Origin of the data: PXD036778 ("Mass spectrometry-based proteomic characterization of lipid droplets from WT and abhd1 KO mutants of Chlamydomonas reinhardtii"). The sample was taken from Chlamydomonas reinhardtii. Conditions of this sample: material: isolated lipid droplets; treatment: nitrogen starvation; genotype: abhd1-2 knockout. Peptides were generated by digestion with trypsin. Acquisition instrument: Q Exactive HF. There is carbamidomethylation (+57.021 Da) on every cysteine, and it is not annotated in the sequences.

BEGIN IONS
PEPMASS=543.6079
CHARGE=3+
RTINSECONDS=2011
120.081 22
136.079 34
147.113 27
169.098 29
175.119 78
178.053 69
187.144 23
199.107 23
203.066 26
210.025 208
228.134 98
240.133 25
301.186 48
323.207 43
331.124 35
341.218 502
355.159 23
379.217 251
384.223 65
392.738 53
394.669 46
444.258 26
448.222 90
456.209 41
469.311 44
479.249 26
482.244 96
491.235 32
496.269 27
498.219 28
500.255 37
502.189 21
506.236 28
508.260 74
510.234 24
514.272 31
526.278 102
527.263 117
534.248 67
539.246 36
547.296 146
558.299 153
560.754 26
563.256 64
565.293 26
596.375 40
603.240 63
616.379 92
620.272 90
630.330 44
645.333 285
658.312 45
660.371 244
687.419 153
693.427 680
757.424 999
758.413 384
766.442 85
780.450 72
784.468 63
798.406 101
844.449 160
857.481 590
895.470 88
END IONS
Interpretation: TPEQM(+15.99)QGGPAFKPPK (prob. 0.99)
Molecular formula: C72H113N19O22S
Calculated monoisotopic mass: 1627.8028 Da
Matched intensity: 17%
Backbone bonds with an ion: 9 of 14
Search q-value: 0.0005
Protein: Uncharacterized protein (CHLRE_17g704550v5, A8IPU0)
Location: 226-240
Taxon: Chlamydomonas reinhardtii
Precursor neutral mass: 1627.802 Da
Order taken from the database: T1-P2, E3-Q4, Q6-G8
Fragment ions: immonium F (120.08) | y1 (147.11) | b2 (199.11) | y3-H2O (323.21) | y3 (341.22) | y7-NH3++ (384.22) | y7++ (392.74) | b4 (456.21) | y4 (469.31) | b5-CH4SO (539.25) | b5 (603.24) | y5 (616.38) | y6 (687.42) | y7 (784.47)
Probable co-eluting peptide: AGDSPLVM(+15.99)GPK, 2+, precursor 544.28. Ions: y3 (301.19) | b4 (331.12) | y4 (448.22) | y6 (660.37) | y7 (757.42)